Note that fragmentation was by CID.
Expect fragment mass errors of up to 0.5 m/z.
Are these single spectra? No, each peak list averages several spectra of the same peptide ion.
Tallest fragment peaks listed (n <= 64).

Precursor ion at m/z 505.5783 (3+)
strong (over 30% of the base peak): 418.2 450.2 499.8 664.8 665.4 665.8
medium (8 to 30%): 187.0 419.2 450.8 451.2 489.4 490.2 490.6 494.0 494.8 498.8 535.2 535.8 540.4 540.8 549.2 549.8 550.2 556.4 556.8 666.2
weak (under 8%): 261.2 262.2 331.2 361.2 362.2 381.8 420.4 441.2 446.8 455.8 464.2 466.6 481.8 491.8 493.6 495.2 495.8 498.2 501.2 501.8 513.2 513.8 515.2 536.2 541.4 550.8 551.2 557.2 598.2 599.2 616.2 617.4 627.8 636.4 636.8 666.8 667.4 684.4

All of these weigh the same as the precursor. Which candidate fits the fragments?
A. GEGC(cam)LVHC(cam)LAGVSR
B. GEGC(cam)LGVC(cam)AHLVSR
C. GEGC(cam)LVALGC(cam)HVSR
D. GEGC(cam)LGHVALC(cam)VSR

A, which is GEGC(cam)LVHC(cam)LAGVSR. Matched b and y ions per candidate: 14 for A, 7 for B, 10 for C and 10 for D.

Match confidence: high, 99%
Peaks accounted for:
262.2	y2+
361.2	y3+
418.2	y4+
489.4	y5+
450.2	y8++
556.4	y10++
664.8	y12++
187.0	b2+
616.2	b6+
549.2	b10++
540.4	b10-H2O++
419.2	y4+ iso1
490.2	y5+ iso1